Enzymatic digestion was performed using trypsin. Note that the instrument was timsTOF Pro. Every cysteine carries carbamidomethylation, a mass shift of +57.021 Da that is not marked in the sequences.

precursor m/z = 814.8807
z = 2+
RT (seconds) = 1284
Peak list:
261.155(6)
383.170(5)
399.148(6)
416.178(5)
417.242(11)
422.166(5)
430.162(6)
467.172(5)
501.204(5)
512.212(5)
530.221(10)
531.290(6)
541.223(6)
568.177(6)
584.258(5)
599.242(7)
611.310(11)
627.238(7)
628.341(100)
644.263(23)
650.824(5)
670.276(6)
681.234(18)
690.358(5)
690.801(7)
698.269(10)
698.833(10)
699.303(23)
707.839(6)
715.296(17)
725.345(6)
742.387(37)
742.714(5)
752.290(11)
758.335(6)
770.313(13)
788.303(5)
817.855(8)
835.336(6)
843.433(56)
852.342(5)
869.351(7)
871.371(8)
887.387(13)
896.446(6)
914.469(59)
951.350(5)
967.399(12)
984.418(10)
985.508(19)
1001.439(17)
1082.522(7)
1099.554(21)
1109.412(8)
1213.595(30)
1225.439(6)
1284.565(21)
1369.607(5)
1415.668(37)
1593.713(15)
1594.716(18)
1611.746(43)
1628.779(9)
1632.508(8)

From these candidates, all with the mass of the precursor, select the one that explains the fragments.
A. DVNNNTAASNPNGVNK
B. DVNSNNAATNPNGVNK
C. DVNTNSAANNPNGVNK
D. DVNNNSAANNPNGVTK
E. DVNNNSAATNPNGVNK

B fits best. Per candidate, the matched b and y ions number 9 for A, 18 for B, 9 for C, 7 for D and 14 for E.

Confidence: high
Peak assignments: 261.16 y2, 383.17 int(NPNG), 399.15 b4-NH3, 416.18 b4, 417.24 y4, 512.21 b5-H2O, 530.22 b5, 531.29 y5, 611.31 y6-NH3, 627.24 b6-NH3, 628.34 y6, 644.26 b6, 650.82 y13++, 698.27 b7-NH3, 698.83 y14-H2O++, 707.84 y14++, 715.30 b7, 742.39 y7, 843.43 y8, 887.39 b9, 914.47 y9, 985.51 y10, 1001.44 b10, 1082.52 y11-NH3, 1099.55 y11, 1213.60 y12